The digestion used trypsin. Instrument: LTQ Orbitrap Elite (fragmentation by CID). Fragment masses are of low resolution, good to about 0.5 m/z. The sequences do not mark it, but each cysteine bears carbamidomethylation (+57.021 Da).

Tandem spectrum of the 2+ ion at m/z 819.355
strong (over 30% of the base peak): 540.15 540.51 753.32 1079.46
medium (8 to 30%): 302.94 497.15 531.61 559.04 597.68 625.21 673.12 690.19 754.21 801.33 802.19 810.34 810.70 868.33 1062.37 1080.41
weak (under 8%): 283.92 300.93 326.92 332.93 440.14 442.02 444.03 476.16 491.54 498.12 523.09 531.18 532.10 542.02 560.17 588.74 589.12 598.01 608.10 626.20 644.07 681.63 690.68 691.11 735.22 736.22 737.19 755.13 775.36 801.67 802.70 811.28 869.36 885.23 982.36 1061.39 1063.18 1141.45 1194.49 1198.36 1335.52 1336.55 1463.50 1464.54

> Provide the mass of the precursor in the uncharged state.
Applying (m/z − 1.00728) × 2 yields 1636.695 Da.

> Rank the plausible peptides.
[Gln->pyro-Glu]-QFGQDPNDQQGHQR - 99%

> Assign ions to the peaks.
302.94: y2 | 440.14: y3 | 444.03: b4 | 497.15: y4 | 498.12: y4 13C | 540.15: y9^2 | 542.02: b5-NH3 | 559.04: b5 | 560.17: b5 13C | 597.68: y10^2 | 608.10: y5-NH3 | 625.21: y5 | 626.20: y5 13C | 690.19: y12^2 | 735.22: y6-H2O | 736.22: y6-NH3 | 737.19: y6-NH3 13C | 753.32: y6 | 754.21: y6 13C | 810.34: parent-H2O^2 | 868.33: y7 | 869.36: y7 13C | 885.23: b8 | 982.36: y8 | 1061.39: y9-H2O | 1062.37: y9-NH3 | 1063.18: y9-NH3 13C | 1079.46: y9 | 1080.41: y9 13C | 1141.45: b10 | 1194.49: y10 | 1198.36: b11 | 1335.52: b12 | 1336.55: b12 13C | 1463.50: b13 | 1464.54: b13 13C